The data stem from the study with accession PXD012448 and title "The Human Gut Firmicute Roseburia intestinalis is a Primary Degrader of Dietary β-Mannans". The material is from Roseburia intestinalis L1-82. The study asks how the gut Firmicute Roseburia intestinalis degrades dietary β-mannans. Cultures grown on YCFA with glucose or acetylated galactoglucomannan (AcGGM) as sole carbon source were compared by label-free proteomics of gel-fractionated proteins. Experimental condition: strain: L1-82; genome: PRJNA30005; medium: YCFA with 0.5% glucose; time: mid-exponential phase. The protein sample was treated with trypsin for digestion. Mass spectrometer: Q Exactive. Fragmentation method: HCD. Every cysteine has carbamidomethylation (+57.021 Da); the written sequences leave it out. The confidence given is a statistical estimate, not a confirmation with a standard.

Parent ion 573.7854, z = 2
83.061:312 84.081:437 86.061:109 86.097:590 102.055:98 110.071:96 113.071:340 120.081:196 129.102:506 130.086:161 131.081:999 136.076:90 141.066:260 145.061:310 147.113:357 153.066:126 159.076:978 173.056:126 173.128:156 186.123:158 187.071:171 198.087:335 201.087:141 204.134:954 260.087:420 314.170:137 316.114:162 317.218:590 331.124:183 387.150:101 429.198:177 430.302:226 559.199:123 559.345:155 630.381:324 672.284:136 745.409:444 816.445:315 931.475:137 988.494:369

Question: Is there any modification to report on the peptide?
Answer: None to report.

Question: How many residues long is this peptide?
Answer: 12 residues long.

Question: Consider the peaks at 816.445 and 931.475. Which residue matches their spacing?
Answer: Between the peaks lies a gap of 115.030, matching aspartate (D), for which the residue mass is 115.027.

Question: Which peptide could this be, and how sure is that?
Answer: ASGDADAEIIGK, 99%

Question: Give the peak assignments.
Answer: 84.081 (immonium K-NH3); 86.097 (immonium L/I); 102.055 (immonium E); 129.102 (y1-H2O); 130.086 (y1-NH3); 131.081 (a2); 141.066 (b2-H2O); 145.061 (int SG); 147.113 (y1); 159.076 (b2); 173.056 (int GD); 186.123 (y2-H2O); 187.071 (int DA); 198.087 (b3-H2O); 201.087 (int AE); 204.134 (y2); 260.087 (int SGD); 314.170 (int AEI); 316.114 (int DAE); 317.218 (y3); 331.124 (b4); 387.150 (int ADAE); 429.198 (int DAEI); 430.302 (y4); 559.345 (y5); 630.381 (y6); 745.409 (y7); 816.445 (y8); 931.475 (y9); 988.494 (y10)

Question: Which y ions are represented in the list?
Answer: y1, y2, y3, y4, y5, y6, y7, y8, y9 and y10.

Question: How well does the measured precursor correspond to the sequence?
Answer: From the calculated m/z, 573.7855, an error of -0.2 ppm follows.

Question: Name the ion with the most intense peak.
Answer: The annotation at m/z 131.081 is a2, which stands for the first 2 residues (AS), charge 1+, minus CO.

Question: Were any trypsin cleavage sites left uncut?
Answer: No, none.